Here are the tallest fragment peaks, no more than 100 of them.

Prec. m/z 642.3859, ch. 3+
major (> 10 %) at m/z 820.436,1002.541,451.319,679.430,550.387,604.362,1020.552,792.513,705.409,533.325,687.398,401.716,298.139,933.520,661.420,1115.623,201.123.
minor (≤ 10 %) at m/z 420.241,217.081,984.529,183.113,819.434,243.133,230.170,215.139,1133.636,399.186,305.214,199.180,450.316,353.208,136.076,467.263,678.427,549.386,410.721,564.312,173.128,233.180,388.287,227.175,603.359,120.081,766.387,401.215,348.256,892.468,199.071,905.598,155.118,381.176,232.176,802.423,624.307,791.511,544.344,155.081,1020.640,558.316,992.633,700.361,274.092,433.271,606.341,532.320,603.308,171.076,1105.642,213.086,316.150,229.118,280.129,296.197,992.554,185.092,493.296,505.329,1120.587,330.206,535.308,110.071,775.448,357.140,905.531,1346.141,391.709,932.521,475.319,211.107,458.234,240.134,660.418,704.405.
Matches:
1. (+304.21)-DLATDLSLIEVK(+304.21)	confident, 99%
Modifications: a TMTpro tag on the N-terminus and a TMTpro tag on K12
Formula: C74[13C]14H151N15[15N]4O27
Calculated mass: 1924.1378 Da
Precursor mass error: -1.0 ppm
Matched intensity: 82%
Cleavages seen: 11 of 11
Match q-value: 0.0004
Protein match: Microtubule-associated protein 2 (Map2, P15146)
Residues: 910-921
Species: Rattus norvegicus
Order taken from the database: none
Explained peaks: 451.319 is y1, 550.387 is y2, 679.430 is y3, 792.513 is y4, 905.598 is y5, 992.633 is y6, 420.241 is b1, 533.325 is b2, 604.362 is b3, 705.409 is b4, 820.436 is b5, 933.520 is b6, 1020.552 is b7, 1133.636 is b8, 661.420 is y3-H2O, 687.398 is b4-H2O, 802.423 is b5-H2O, 1002.541 is b7-H2O, 1115.623 is b8-H2O, 505.329 is a2, 905.531 is a6, 992.554 is a7, 1105.642 is a8, 173.128 is LS-CO internal, 183.113 is LS-H2O internal, 199.071 is TD-H2O internal, 199.180 is LI-CO internal, 201.123 is LS internal, 215.139 is IE-CO internal, 217.081 is TD internal, 227.175 is LI internal, 229.118 is DL internal, 243.133 is IE internal, 298.139 is DLS-H2O internal, 316.150 is DLS internal, 305.214 is tag ion

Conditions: Origin (species): Rattus norvegicus. Sample conditions: material: hippocampus; time: aged (70 weeks old at start); extract: phosphopeptide enrichment; tmt mix: ethanol gavage and water gavage rats; fraction: 4. Proteolysis was carried out with trypsin. MS/MS acquired on Q Exactive HF.